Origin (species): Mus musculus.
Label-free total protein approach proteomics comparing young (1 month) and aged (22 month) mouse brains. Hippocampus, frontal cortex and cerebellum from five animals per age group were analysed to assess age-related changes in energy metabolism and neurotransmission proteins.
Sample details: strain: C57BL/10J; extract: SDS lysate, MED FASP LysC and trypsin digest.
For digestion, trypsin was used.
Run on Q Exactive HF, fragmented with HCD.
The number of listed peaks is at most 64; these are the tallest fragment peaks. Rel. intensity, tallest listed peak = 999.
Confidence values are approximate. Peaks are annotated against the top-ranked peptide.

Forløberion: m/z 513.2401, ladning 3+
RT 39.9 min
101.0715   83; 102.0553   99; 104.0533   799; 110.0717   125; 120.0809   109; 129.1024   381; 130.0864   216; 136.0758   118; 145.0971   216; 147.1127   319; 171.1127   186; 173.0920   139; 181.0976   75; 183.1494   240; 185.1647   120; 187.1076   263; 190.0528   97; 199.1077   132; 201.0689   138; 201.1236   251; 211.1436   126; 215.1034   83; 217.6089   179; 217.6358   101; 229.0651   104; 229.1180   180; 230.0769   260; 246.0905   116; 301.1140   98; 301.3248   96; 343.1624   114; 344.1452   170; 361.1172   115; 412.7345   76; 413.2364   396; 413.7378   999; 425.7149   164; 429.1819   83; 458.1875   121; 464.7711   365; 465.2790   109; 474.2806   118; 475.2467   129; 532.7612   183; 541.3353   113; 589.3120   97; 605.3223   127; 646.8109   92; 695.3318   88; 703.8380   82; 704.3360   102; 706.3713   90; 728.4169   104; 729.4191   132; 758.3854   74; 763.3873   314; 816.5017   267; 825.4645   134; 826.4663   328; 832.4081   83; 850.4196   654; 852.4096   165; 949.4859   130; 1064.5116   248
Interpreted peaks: 147.1127 -> y1 +K, 474.2806 -> y4 +NRG, 605.3223 -> y5 +M, 706.3713 -> y6 +T, 763.3873 -> y7 +G, 850.4196 -> y8 +S, 425.7149 -> y8++, 949.4859 -> y9 +V, 475.2467 -> y9++, 1064.5116 -> y10 +D, 532.7612 -> y10++, 646.8109 -> y12++ +DI, 703.8380 -> y13++ +N, 246.0905 -> b2 +MN, 361.1172 -> b3 +D, 129.1024 -> y1-H2O, 130.0864 -> y1-NH3, 187.1076 -> y2-NH3, 832.4081 -> y8-H2O, 695.3318 -> y13-NH3++, 229.0651 -> b2-NH3, 343.1624 -> int NDI, 344.1452 -> int DID, 458.1875 -> int NDID, 104.0533 -> immonium M, 704.3360 -> y13++ isotope
Assignment: MNDIDVSGTMNRGK
Est. probability: 0.99
Modified residues: none
Mass error: -2.6 ppm
Intensity explained: 44%
From protein: Heat shock 70 kDa protein 4 (Hspa4, Q61316)
Protein positions: 292-305
Neutral mass: 1536.698 Da
Order not shown by the fragments: N11-G13